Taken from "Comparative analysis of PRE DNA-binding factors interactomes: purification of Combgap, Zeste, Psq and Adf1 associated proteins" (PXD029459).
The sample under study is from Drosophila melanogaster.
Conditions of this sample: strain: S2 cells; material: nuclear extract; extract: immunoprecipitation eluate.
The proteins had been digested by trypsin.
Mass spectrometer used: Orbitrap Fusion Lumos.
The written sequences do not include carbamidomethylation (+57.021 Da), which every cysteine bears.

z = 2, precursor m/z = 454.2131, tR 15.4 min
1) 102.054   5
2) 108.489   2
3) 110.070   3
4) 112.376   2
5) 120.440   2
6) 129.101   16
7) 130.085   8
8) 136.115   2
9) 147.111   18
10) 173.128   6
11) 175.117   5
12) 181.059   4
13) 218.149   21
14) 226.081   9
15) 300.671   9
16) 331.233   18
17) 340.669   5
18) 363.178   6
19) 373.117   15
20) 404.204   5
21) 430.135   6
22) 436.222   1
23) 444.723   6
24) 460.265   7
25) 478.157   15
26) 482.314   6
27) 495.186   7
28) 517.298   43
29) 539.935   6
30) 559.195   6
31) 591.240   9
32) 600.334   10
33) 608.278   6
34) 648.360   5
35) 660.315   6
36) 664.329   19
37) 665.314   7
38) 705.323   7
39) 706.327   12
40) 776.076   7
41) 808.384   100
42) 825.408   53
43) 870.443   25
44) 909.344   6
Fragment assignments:
147.111  y1
218.149  y2
331.233  y3
517.298  y5
664.329  y6
129.101  y1-H2O
130.085  y1-NH3
600.334  y6-CH4SO
226.081  b2-H2O
373.117  b3-H2O
430.135  b4-H2O
102.054  a1
Match: ENM(ox)GELAK
P(correct): 99%
Not ruled out: -
Modified residues: oxidation on M3
Elemental formula: C36H62N10O15S
Cleavages seen: 5 of 7
Order not shown by the fragments: E1-N2, G4-E5